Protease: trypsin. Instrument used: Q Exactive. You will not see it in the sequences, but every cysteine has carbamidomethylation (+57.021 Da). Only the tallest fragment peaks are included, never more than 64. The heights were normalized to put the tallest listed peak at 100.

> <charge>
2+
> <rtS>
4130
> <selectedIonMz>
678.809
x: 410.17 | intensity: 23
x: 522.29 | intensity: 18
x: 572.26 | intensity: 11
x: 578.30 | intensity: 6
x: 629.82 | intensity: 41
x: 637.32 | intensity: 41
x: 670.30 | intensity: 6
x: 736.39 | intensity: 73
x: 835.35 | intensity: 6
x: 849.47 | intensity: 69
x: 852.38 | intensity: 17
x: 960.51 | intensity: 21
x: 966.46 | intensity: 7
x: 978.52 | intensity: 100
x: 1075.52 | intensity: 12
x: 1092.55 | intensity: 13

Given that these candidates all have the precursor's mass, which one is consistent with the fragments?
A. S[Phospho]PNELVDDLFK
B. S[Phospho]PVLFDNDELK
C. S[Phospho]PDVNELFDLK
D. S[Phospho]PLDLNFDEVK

Option: A; peptide: S[Phospho]PNELVDDLFK.

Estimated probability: 0.99
Assigned peaks: 410.17 is b(4)-H3PO4+ | 522.29 is y(4)+ | 629.82 is precursor-H3PO4++ | 637.32 is y(5)+ | 670.30 is precursor-NH3++ | 736.39 is y(6)+ | 849.47 is y(7)+ | 852.38 is b(8)-H3PO4+ | 960.51 is y(8)-H2O+ | 978.52 is y(8)+ | 1075.52 is y(9)-NH3+ | 1092.55 is y(9)+